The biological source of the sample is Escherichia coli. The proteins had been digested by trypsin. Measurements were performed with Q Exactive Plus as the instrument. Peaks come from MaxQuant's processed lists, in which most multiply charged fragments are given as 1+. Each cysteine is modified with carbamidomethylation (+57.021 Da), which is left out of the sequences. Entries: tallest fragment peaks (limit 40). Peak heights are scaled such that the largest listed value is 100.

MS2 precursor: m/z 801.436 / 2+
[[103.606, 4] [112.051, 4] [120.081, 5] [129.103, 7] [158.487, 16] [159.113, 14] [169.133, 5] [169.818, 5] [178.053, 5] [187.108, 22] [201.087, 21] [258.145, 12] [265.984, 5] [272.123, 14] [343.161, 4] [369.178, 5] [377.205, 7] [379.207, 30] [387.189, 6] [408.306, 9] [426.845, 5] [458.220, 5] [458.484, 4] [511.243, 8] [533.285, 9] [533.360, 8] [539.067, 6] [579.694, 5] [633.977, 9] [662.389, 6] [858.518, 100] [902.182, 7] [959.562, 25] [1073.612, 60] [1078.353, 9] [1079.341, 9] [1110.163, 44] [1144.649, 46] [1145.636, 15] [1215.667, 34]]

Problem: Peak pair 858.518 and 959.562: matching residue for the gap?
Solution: A gap of 101.044 fits threonine (T), residue mass 101.048.

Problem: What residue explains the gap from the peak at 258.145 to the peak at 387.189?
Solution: Here the gap is 129.044, a match for glutamate (E) with its residue mass of 129.043.

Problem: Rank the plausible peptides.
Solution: SVAEAANTPVALVFGR
Posterior probability: 99%
Other contenders: none in contention

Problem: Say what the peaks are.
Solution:
Imm-F	120.081
a2	159.113
b2	187.108
int. AE	201.087
b3	258.145
int. AEA	272.123
int. AEAA	343.161
b4-H2O	369.178
y3	379.207
b4	387.189
b5	458.220
b6-H2O	511.243
y6	662.389
y8	858.518
y9	959.562
y10	1073.612
y11	1144.649
y12	1215.667

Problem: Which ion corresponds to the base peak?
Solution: The peak at m/z 858.518 is the ion y8, which here means the last 8 residues (PVALVFGR), charge 1+.